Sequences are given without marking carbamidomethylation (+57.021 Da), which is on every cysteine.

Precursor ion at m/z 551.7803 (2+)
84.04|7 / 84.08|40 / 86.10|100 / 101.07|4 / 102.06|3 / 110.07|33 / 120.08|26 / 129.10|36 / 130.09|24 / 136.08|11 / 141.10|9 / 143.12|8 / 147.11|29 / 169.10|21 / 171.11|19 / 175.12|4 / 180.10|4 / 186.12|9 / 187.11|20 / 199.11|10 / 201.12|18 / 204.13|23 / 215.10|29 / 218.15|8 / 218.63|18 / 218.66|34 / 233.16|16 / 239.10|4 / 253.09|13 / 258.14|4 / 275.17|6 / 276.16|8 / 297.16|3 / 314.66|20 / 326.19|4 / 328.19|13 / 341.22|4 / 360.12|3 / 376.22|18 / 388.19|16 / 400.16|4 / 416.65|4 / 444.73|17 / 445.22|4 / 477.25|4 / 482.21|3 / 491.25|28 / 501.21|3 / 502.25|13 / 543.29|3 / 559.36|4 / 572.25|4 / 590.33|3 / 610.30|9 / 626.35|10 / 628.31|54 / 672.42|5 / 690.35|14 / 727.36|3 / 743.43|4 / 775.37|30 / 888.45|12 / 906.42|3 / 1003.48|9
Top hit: VDLFHDTAGK
Assignment confidence: 99%
Other candidates: none found
Formula: C49H75N13O16; Error: +0.5 ppm; Bonds covered: 9 of 9; Protein's organism: Drosophila melanogaster; Neutral mass: 1101.546 Da
Fragment assignments: K-NH3 immonium = 84.08, L/I immonium = 86.10, H immonium = 110.07, F immonium = 120.08, y1-H2O = 129.10, y1-NH3 = 130.09, y1 = 147.11, y2-H2O = 186.12, a2 = 187.11, y2 = 204.13, b2 = 215.10, int HD = 253.09, y3-NH3 = 258.14, y3 = 275.17, y6²⁺ = 314.66, b3 = 328.19, y4 = 376.22, y7²⁺ = 388.19, int FHD = 400.16, y8²⁺ = 444.73, y5 = 491.25, y9²⁺ = 502.25, y6-H2O = 610.30, y6 = 628.31, y7 = 775.37, y8 = 888.45, y9 = 1003.48

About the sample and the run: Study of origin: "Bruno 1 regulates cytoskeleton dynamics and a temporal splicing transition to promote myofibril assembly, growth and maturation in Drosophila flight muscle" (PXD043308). The sample derives from Drosophila melanogaster. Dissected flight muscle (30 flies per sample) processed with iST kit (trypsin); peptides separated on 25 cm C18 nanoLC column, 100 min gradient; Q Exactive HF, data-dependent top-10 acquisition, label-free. Sample conditions: material: flight muscle. Proteolysis was carried out with trypsin. MS2 spectra: HCD, acquired on Q Exactive HF.